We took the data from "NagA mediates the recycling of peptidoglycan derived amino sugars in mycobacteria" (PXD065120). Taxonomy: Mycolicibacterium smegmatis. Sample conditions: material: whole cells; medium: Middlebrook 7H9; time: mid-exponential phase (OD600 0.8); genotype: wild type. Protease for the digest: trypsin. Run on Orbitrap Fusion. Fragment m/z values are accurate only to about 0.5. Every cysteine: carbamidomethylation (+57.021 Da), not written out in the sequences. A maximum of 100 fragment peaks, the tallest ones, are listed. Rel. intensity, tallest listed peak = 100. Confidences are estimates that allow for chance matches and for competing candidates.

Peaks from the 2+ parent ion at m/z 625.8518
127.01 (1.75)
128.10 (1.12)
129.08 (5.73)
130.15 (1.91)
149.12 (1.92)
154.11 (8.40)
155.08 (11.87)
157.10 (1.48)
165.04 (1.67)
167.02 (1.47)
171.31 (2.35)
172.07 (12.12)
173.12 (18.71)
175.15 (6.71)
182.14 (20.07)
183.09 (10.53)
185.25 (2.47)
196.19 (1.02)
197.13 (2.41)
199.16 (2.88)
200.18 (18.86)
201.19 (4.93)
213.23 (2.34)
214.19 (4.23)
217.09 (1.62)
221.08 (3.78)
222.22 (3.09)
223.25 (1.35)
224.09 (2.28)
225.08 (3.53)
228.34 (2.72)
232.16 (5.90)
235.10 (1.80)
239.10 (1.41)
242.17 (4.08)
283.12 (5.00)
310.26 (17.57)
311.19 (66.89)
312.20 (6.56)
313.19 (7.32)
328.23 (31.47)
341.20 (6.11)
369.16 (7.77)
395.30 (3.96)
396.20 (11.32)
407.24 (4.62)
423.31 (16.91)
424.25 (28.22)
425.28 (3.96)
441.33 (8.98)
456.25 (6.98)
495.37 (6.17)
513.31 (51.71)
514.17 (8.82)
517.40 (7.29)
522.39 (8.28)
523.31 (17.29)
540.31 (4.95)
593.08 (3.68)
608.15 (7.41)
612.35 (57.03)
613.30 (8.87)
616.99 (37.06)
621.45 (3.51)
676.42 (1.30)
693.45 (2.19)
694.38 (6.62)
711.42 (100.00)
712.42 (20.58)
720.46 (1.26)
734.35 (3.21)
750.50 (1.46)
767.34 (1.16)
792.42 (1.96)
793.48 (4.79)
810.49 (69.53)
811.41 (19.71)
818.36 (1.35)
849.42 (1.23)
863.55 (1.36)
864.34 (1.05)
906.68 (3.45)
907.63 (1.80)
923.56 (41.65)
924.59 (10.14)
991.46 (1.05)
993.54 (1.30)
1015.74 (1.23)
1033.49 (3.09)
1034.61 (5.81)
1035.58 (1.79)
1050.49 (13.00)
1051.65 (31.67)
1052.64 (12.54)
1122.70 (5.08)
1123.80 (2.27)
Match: QAQLVVVGSHGR
Est. probability: 0.99
Also possible: -
Modified residues: none; Calculated monoisotopic mass: 1249.6891 Da; Mass error: -0.1 ppm; Bonds covered: 11 of 11; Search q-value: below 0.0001; Source protein: Universal stress protein MSMEG_3950/MSMEI_3859 (MSMEG_3950, A0QZA1); Location: 254-265; Organism: Mycolicibacterium smegmatis; Precursor neutral mass: 1249.689 Da; Stretches of unproven order: none
Fragment matches:
| m/z | ion |
|---|---|
| 711.42 | y7 |
| 810.49 | y8 |
| 311.19 | b3-NH3 |
| 612.35 | y6 |
| 513.31 | y5 |
| 923.56 | y9 |
| 616.99 | parent-H2O(2+) |
| 1051.65 | y10 |
| 328.23 | b3 |
| 424.25 | b4-NH3 |
| 712.42 | y7 M+1 |
| 182.14 | b2-H2O |
| 811.41 | y8 M+1 |
| 200.18 | b2 |
| 310.26 | b3-H2O |
| 523.31 | b5-NH3 |
| 423.31 | b4-H2O |
| 1052.64 | y10 M+1 |
| 172.07 | a2 |
| 924.59 | y9 M+1 |
| 441.33 | b4 |
| 613.30 | y6 M+1 |
| 514.17 | y5 M+1 |
| 522.39 | b5-H2O |
| 369.16 | y3 |
| 456.25 | y4 |
| 175.15 | y1 |
| 694.38 | y7-NH3 |
| 495.37 | y5-H2O |
| 232.16 | y2 |
| 1034.61 | y10-NH3 |
| 1122.70 | y11 |
| 540.31 | b5 |
| 793.48 | y8-NH3 |
| 214.19 | y2-H2O |
| 425.28 | b4-NH3 M+1 |
| 621.45 | b6-H2O |
| 1123.80 | y11 M+1 |
| 693.45 | y7-H2O |
| 1035.58 | y10-NH3 M+1 |